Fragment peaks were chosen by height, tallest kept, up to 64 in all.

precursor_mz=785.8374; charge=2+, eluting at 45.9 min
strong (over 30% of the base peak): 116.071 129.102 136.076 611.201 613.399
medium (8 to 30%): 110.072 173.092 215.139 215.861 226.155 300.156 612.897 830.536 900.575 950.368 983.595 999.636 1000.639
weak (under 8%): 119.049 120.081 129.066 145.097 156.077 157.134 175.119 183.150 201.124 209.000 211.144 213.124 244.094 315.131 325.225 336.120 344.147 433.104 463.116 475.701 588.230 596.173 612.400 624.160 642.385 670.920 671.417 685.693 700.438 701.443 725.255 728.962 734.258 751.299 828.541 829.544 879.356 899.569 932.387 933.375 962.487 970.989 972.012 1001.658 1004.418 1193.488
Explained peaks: y1+ = 116.071, Imm-Y = 136.076, a2+ = 145.097, b2+ = 173.092, y2+ = 215.139, internal-AGD = 244.094, internal-AAGD = 315.131, internal-GDY = 336.120, b6+ = 588.230, b7-NH3+ = 734.258, b7+ = 751.299, b8+ = 879.356, b9-H2O+ = 932.387, b9-NH3+ = 933.375, b9+ = 950.368, b12+ = 1193.488
Candidates, best first:
1. TADENGYQAAGDYVP - 0.99
Formula: C67H95N17O27 | Monoisotopic mass: 1569.6583 Da | Explained intensity: 38% | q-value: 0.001 | Protein match: Uncharacterized protein (HERILL_LOCUS5475, A0A7R8YSD0) | Position in protein: 78-92 | Observed mass: 1569.660 Da | Residues the ladder does not order: T1-A2, D3-G6, A10-D12

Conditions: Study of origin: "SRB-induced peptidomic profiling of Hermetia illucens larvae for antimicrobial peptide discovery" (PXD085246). Source species: Hermetia illucens. Sample conditions: material: whole larvae; time: fifth-instar larvae, 24 h after challenge; treatment: untreated control; extract: 8 M urea lysate, ultrafiltration filtrate (peptides). Note that the peptides were measured with no protease digestion. Run on Q Exactive HF-X, fragmented with HCD.